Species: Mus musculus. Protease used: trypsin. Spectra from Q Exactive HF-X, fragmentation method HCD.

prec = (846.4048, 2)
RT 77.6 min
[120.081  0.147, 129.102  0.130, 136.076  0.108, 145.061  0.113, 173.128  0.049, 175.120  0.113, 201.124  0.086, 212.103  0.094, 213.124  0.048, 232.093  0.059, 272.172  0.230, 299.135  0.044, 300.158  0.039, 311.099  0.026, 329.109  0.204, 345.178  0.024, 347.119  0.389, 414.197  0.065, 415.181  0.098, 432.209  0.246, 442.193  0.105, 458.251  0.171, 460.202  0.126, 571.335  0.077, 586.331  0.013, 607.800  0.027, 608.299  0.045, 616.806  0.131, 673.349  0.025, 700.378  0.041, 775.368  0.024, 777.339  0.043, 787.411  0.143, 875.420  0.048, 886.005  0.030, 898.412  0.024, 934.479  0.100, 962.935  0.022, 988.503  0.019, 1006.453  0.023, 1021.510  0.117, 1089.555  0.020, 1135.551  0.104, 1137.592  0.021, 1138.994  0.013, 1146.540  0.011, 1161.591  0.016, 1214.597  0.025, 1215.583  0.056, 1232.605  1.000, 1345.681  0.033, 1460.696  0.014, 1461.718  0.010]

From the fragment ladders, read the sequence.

In neutral form, the 2+ precursor at m/z 846.4048 has a mass of 1690.795 Da.

Start at 19.018 (water plus a proton) and follow the y series from the C-terminus:
y1 175.120: +156.102 = R
y2 272.172: +97.052 = P
y3 458.251: +186.079 = W
y4 571.335: +113.084 = L/I
y5 700.378: +129.043 = E
y6 787.411: +87.033 = S
y7 934.479: +147.068 = F
y8 1021.510: +87.031 = S
y9 1135.551: +114.041 = N
y10 1232.605: +97.054 = P
y11 1345.681: +113.076 = L/I
From the final y ion to the full peptide (MH+): 346.12 = a gap, left open

b ions, from the N-terminus, starting at a proton (1.007):
b2 145.061: +144.054 = a gap that fits G + S (order open)
b3 232.093: +87.032 = S
b4 347.119: +115.026 = D
b5 460.202: +113.083 = L/I

Result: [144.054]SDLPNSFSELWPR, incomplete where a mass is shown. L = Leu or Ile.

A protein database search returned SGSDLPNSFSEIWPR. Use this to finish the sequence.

144.054: SG, 144.053 by calculation
Total: 1690.795 Da calculated, 1690.795 Da from the precursor.

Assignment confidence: 0.99
Interpreted peaks:
ion	m/z
imm. F	120.08
b2	145.06
y1	175.12
int. PN	212.10
b3	232.09
y2	272.17
int. PNS	299.14
b4-H2O	329.11
b4	347.12
a5	432.21
b5-H2O	442.19
y3	458.25
b5	460.20
y4	571.34
y10-H2O 2+	607.80
y10-NH3 2+	608.30
y10 2+	616.81
y11 2+	673.35
y5	700.38
y6	787.41
y7	934.48
y8	1021.51
y9	1135.55
y10-H2O	1214.60
y10-NH3	1215.58
y10	1232.61
y11	1345.68